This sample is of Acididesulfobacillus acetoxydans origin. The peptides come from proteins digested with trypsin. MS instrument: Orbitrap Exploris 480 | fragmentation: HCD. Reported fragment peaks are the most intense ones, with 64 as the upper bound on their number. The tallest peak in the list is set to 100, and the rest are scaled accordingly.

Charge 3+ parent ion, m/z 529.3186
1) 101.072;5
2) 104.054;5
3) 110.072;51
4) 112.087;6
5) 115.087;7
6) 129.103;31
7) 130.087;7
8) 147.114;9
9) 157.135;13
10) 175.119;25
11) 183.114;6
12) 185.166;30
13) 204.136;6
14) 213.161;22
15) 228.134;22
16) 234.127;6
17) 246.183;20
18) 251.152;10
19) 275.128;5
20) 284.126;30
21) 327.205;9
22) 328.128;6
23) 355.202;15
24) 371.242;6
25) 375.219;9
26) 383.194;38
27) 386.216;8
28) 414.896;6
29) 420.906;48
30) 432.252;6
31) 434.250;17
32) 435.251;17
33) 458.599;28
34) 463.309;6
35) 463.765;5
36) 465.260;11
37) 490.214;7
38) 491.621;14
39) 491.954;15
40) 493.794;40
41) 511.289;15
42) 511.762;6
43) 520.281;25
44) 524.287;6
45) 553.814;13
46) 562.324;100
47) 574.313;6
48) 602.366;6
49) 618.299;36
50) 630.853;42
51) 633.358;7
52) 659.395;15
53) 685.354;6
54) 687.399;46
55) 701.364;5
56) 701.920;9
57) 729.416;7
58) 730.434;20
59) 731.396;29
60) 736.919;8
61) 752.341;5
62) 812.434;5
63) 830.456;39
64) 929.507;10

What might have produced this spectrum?
IVIHHSASPTVLRR (high, 99%)

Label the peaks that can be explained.
imm H = 110.072; imm R-NH3 = 112.087; y1 = 175.119; a2 = 185.166; b2 = 213.161; y6++ = 371.242; y11+++ = 420.906; y12+++ = 458.599; b4 = 463.309; y13+++ = 491.621; y13+++ M+1 = 491.954; y9++ = 493.794; y10-NH3++ = 553.814; y10++ = 562.324; y11++ = 630.853; b6 = 687.399